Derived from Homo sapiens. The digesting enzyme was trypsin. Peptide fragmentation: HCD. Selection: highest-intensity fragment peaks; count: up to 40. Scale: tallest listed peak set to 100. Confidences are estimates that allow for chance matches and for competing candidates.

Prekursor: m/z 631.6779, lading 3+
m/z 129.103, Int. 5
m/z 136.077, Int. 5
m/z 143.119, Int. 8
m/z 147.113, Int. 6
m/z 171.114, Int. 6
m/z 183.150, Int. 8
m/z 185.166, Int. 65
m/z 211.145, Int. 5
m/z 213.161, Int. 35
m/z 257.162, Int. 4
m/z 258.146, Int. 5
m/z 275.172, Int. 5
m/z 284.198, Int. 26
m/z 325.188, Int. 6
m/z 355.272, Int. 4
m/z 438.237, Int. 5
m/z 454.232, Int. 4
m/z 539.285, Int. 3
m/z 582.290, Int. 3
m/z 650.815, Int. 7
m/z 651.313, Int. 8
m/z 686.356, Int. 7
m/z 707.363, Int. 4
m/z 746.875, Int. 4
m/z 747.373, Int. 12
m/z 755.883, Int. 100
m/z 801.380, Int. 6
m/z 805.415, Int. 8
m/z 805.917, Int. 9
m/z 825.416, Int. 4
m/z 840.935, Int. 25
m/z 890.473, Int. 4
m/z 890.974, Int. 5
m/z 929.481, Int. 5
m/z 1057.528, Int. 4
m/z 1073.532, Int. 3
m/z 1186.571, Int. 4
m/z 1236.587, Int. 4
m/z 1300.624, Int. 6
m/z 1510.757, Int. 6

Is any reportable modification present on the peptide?
No modification to report.

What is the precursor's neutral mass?
Neutral mass: 1892.012 Da; formula: (m/z − 1.00728) × 3.

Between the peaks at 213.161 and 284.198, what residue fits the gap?
With a residue mass of 71.037, alanine (A) matches the gap of 71.037.

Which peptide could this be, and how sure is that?
1) IVAVPLNEQKDFTYQK (confidence 0.99)

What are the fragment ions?
ion	m/z
y12^2	755.883
a2	185.166
b2	213.161
b3	284.198
y14^2	840.935
y12-NH3^2	747.373
y13^2+i	805.917
int. PL-CO	183.150
int. VA-CO	143.119
y10^2+i	651.313
y13^2	805.415
y5	686.356
y10^2	650.815
y10	1300.624
y6	801.380
int. PLN	325.188
y12	1510.757
y1	147.113
int. VA	171.114
y2	275.172
y2-NH3	258.146
y1-H2O	129.103
int. PL	211.145
y3	438.237
immonium Y	136.077
y15^2+i	890.974
y7	929.481
y12-H2O^2	746.875
y11^2	707.363
int. PLNE	454.232
y8	1057.528
y2-H2O	257.162
y15^2	890.473
y9	1186.571
y4	539.285
int. PLNEQ	582.290

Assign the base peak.
m/z 755.883: y12^2, the last 12 residues (PLNEQKDFTYQK), charge 2+.